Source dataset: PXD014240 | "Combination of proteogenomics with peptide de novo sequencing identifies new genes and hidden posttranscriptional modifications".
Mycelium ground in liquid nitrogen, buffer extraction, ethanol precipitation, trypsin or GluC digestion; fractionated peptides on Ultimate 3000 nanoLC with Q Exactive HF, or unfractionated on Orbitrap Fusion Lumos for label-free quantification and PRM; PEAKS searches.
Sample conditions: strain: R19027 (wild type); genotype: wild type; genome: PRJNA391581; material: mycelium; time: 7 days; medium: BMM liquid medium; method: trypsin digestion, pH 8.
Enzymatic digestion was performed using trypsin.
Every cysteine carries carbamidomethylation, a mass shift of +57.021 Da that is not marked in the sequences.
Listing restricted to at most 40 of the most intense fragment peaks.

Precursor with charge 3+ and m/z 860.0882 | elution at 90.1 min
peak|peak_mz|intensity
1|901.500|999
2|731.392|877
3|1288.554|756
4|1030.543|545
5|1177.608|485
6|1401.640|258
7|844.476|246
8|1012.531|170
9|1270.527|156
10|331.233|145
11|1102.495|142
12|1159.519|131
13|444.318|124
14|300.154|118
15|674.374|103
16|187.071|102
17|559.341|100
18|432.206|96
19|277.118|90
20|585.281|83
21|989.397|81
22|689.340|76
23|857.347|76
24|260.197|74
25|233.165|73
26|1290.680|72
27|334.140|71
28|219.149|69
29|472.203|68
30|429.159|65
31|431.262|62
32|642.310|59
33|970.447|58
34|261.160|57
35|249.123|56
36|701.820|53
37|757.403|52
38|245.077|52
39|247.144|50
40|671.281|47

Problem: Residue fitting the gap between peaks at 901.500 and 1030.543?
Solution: The distance between the peaks is 129.043, which fits the residue mass of glutamate (E), 129.043.

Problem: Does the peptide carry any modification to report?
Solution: No.

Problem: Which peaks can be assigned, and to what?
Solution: 260.197 [y2] | 331.233 [y3] | 444.318 [y4] | 559.341 [y5] | 674.374 [y6] | 731.392 [y7] | 844.476 [y8] | 901.500 [y9] | 1030.543 [y10] | 1177.608 [y11] | 1290.680 [y12] | 432.206 [b4] | 989.397 [b9] | 1102.495 [b10] | 1159.519 [b11] | 1288.554 [b12] | 1401.640 [b13] | 1012.531 [y10-18] | 300.154 [b3-17] | 1270.527 [b12-18] | 187.071 [int. GE] | 233.165 [int. LF-28] | 245.077 [int. DE] | 249.123 [int. FE-28] | 261.160 [int. LF] | 277.118 [int. FE] | 334.140 [int. FEG] | 429.159 [int. DPTD]

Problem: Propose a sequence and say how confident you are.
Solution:
1. SKTDPTDDELGELFEGIGDDIAIK 99%